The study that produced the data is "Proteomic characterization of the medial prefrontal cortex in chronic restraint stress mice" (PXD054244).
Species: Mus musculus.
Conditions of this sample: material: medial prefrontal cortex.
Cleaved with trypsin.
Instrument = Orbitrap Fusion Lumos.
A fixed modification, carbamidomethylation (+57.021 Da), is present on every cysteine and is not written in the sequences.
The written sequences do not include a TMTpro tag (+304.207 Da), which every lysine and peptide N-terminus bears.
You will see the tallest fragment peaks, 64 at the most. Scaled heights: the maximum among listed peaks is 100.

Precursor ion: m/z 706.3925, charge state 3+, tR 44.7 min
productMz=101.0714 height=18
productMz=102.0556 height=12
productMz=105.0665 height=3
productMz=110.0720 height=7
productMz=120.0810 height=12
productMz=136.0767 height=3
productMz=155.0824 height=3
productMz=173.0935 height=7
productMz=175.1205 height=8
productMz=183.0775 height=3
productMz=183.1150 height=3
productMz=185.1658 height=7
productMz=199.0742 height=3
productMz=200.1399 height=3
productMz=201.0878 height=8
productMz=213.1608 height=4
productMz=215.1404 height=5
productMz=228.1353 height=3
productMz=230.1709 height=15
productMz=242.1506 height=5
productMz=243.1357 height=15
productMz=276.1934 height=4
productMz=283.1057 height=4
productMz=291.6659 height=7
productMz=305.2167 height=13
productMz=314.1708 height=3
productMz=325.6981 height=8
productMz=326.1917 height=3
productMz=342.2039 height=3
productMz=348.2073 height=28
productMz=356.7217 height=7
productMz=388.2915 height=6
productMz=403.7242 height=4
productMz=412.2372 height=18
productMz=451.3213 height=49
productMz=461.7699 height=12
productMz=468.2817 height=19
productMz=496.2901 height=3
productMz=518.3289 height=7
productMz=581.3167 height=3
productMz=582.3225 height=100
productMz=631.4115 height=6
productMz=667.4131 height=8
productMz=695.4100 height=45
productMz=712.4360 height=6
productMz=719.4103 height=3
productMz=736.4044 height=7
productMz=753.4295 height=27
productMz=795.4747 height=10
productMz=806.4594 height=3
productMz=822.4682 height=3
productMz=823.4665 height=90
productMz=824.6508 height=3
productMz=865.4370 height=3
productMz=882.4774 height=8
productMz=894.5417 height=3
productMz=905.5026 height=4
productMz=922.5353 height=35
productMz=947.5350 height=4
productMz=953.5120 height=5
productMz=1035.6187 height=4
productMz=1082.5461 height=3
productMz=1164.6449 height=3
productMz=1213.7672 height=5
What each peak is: y1 = 451.32, y4 = 753.43, y5 = 882.48, y6 = 953.51, y7 = 1082.55, b1 = 468.28, b2 = 582.32, b3 = 695.41, b4 = 823.47, b5 = 922.54, b6 = 1035.62, b7 = 1164.64, y4-NH3 = 736.40, y5-NH3 = 865.44, b5-NH3 = 905.50, a3 = 667.41, a4 = 795.47, a5 = 894.54, int. EA-CO = 173.09, int. EA-H2O = 183.08, int. VL-CO = 185.17, int. NL-CO = 200.14, int. EA = 201.09, int. VL = 213.16, int. LE-CO = 215.14, int. NL = 228.14, int. LQ = 242.15, int. LE = 243.14, int. LEA = 314.17, int. VLE = 342.20, Q immonium = 101.07, E immonium = 102.06, Y immonium = 136.08, cleaved tag = 305.22
Sequences that fit:
* YNLQVLEAEGNMK	confident
Precursor mass error: +3.4 ppm; Intensity explained: 73%; Cleavages seen: 10 of 12; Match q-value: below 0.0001; Source protein: FAD synthase (Flad1, Q8R123); Protein positions: 361-373; Organism: Mus musculus; Residues the ladder does not order: G10-M12